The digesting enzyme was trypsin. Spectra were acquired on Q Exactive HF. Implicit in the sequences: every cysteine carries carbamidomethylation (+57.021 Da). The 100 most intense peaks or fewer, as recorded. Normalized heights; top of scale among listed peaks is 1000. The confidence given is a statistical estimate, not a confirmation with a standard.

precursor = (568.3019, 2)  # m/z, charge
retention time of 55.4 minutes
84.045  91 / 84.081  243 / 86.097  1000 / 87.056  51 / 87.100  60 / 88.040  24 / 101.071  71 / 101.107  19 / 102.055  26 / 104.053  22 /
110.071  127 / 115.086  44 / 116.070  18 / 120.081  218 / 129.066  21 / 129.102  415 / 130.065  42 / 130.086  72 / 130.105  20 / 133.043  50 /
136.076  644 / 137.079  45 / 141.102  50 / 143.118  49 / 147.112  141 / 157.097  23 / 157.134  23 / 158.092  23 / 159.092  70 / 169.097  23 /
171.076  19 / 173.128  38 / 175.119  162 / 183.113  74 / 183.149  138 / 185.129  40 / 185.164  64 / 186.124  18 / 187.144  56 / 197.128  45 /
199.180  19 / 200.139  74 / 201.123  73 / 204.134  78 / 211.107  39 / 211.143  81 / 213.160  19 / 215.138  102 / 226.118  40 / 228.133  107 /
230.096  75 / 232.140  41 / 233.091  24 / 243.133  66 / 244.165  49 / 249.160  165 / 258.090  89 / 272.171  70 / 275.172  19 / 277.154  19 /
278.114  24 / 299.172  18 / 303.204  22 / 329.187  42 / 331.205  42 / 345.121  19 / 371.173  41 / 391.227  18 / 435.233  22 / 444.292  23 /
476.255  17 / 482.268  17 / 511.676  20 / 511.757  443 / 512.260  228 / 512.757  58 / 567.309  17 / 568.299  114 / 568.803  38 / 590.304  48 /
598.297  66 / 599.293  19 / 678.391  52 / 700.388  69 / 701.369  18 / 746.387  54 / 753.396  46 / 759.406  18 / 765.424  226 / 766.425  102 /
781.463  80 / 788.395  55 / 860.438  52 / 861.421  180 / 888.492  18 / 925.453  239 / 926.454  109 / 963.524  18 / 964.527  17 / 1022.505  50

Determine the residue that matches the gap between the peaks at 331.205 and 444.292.
A difference of 113.087 is observed; it matches leucine or isoleucine (L/I), residue mass 113.084.

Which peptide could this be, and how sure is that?
LPCSSFIVGR
Probability: 0.99

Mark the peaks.
86.097: imm. L/I; 87.100: imm. L/I iso1; 120.081: imm. F; 133.043: imm. C(cam); 158.092: y1-NH3; 175.119: y1; 183.149: a2; 211.143: b2; 232.140: y2; 331.205: y3; 345.121: internal PCS; 371.173: b3; 444.292: y4; 511.757: y9²⁺; 512.260: y9²⁺ iso1; 568.299: prec²⁺; 568.803: prec²⁺ iso1; 678.391: y6; 765.424: y7; 766.425: y7 iso1; 925.453: y8; 926.454: y8 iso1; 1022.505: y9

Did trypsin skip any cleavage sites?
Missed sites: 0.

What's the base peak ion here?
m/z 86.097 corresponds to imm. L/I, i.e. the immonium ion of leucine or isoleucine.

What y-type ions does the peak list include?
y1, y2, y3, y4, y6, y7, y8 and y9.